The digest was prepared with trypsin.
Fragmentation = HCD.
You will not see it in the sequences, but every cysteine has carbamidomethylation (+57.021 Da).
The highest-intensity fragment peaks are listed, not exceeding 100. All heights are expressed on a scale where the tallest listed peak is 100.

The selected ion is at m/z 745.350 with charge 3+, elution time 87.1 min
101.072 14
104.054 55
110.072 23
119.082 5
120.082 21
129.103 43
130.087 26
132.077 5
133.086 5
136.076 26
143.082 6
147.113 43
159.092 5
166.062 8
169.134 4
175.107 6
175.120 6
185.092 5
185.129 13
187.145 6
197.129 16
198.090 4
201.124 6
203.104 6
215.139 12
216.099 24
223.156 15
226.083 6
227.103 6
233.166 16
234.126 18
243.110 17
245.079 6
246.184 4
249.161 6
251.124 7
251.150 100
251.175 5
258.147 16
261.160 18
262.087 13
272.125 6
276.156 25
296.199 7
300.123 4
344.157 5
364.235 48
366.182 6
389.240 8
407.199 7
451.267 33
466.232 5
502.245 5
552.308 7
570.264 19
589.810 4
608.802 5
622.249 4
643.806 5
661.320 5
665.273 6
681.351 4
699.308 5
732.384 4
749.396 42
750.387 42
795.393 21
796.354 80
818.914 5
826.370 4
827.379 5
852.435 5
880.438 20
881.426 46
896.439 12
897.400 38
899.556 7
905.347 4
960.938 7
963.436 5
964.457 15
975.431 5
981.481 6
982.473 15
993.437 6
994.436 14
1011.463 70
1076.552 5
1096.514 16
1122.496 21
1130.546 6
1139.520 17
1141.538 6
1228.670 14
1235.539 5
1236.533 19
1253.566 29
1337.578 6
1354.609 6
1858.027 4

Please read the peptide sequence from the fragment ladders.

The precursor at m/z 745.350, charge 3+, has a neutral mass of 2233.028 Da.

The y series goes from the C-terminus, and its starting value is water plus a proton (19.018):
y1 147.113: +128.095 = K
y2 276.156: +129.043 = E
y3 389.240: +113.084 = L/I
y4 552.308: +163.068 = Y
y5 681.351: +129.043 = E
y6 795.393: +114.042 = N
y7 896.439: +101.046 = T
y8 1011.463: +115.024 = maybe D
y9 1139.520: +128.057 = Q
y10 1253.566: +114.046 = N
y11 1354.609: +101.043 = T
What remains between the final y ion and the whole peptide (MH+)? 879.43 = a gap, left open

b series, read from the N-terminus, beginning at a proton (1.007):
b2 251.150: +250.143 = maybe H + L/I; order not shown
b3 364.235: +113.085 = L/I
b4 451.267: +87.032 = S
b? 749.396: +298.129 = a gap, left open
b? 880.438: +131.042 = M
b? 981.481: +101.043 = T

So far the sequence reads [250.143 Da]LS[298.129 Da]MTNQ[115.024 Da]TNEYLEK, with masses in place of the unread parts. L = Leu or Ile.

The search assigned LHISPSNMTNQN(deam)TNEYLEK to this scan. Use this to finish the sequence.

250.143: LH, 250.143 by calculation
298.129: PSN, 298.128 by calculation
115.024: N(deam), 115.027 by calculation
Whole peptide: calculated 2233.032 Da, measured 2233.028.

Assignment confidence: high, 85%
Alternative assignments: LHISPSNMTNQNTPEYMEK (very low, 10%)
Fragment assignments under the best match: imm(Q) (101.072) | imm(M) (104.054) | imm(H) (110.072) | y1-18 (129.103) | y1-17 (130.087) | imm(Y) (136.076) | y1 (147.113) | SP internal (185.092) | IS internal (201.124) | TN internal (216.099) | a2 (223.156) | NQ internal (243.110) | b2 (251.150) | y2-18 (258.147) | SPS internal (272.125) | y2 (276.156) | TNQ internal (344.157) | b3 (364.235) | y3 (389.240) | b4 (451.267) | y4 (552.308) | y9(2+) (570.264) | y5 (681.351) | b7 (749.396) | y6 (795.393) | b8 (880.438) | y7 (896.439) | b9-17 (964.457) | b9 (981.481) | y8-17 (994.436) | y8 (1011.463) | y9-17 (1122.496) | y9 (1139.520) | y10-17 (1236.533) | y10 (1253.566) | y11-17 (1337.578) | y11 (1354.609)